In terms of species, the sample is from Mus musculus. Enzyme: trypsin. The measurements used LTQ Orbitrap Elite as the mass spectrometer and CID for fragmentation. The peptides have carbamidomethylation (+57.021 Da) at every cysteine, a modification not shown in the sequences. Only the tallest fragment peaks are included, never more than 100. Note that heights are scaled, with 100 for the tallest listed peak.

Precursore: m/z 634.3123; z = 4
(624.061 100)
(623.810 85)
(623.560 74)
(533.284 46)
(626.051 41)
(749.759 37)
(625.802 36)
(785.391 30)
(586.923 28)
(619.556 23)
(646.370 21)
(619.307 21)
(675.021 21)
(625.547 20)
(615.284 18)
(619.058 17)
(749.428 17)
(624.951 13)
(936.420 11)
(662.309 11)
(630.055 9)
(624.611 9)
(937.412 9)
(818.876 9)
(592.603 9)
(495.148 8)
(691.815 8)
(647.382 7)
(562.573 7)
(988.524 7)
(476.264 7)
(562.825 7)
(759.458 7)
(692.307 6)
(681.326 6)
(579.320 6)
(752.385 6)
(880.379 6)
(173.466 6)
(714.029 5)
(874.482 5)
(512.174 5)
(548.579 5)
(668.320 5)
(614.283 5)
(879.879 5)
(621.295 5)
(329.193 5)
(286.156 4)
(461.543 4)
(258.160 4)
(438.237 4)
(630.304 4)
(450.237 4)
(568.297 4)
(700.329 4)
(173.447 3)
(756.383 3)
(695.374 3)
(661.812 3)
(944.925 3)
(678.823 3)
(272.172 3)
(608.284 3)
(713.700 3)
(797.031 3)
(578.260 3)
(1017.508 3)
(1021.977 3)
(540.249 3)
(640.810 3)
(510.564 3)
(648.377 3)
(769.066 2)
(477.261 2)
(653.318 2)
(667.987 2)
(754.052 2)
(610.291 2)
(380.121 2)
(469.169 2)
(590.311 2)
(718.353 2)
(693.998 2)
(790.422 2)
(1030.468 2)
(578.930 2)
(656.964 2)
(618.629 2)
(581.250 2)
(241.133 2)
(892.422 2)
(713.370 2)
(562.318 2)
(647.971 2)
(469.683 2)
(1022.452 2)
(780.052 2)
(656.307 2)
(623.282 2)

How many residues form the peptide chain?
Length: 22 residues.

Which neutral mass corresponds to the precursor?
2533.220 Da; that is (m/z − 1.00728) times 4.

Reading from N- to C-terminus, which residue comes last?
The residue is arginine (R).

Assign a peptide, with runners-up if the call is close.
[Carbamyl]-HSEDTADRPPLHFNDLLGFGPR - strong

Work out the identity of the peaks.
y2 272.172, y3 329.193, b8-NH3^2 469.683, y4 476.264, b4 512.174, y5 533.284, y10^2 568.297, y15^3 579.320, b15^3 592.603, b11-NH3^2 623.282, precursor-NH3^4 630.055, precursor-NH3^4 M+1 630.304, y6 646.370, b17^3 667.987, b17^3 M+1 668.320, y18^3 675.021, b12-NH3^2 691.815, b12^2 700.329, y19^3 713.370, y19^3 M+1 713.700, y19^3 M+2 714.029, y20^3 756.383, y7 759.458, y21^3 785.391, y14^2 790.422, y8 874.482, b15-NH3^2 879.879, b15-NH3^2 M+1 880.379, b16-NH3^2 936.420, b16^2 944.925, y9 988.524

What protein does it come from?
Cytochrome P450 (Cyp2d22, Q9JKY7), residues 97 to 118.

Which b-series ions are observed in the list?
b4, b12, b15, b16 and b17.

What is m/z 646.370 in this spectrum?
Peak m/z 646.370 -> y6: the last 6 residues (LGFGPR), charge 1+.